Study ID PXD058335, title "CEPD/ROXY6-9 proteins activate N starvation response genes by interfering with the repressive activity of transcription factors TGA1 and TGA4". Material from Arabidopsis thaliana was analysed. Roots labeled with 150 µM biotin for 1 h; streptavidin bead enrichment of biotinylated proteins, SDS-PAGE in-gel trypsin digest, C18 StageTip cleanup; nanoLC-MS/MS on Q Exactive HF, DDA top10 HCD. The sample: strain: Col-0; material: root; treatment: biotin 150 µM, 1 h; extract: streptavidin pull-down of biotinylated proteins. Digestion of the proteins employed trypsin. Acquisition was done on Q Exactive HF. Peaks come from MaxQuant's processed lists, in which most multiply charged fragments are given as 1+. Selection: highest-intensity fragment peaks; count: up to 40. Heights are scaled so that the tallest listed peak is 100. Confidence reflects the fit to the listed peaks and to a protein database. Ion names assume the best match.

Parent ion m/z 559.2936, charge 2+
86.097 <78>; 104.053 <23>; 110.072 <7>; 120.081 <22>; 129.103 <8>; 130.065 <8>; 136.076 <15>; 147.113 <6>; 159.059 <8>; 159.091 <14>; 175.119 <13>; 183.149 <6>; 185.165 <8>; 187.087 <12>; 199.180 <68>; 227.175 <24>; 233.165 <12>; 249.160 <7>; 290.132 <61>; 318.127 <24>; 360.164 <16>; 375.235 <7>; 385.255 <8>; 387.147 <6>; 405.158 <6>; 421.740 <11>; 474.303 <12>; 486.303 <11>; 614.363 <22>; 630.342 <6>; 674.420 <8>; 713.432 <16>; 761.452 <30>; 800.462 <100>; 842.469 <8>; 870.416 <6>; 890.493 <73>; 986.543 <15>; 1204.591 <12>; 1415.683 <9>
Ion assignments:
y1+ 175.119
y3+ 385.255
y4+ 486.303
y5+ 614.363
y6+ 713.432
y7+ 800.462
y8+ 986.543
b2+ 318.127
b3+ 405.158
b3-H2O+ 387.147
a2+ 290.132
imm L/I 86.097
imm M 104.053
imm W 159.091
Proposed peptide: MWSVQTPLR (almost certain)
Mods: none; Precursor error: -2.1 ppm; Matched intensity: 49%; Backbone bonds with an ion: 7 of 8; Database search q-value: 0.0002; Observed mass: 1116.573 Da; Residues whose order the peaks leave open: P7-L8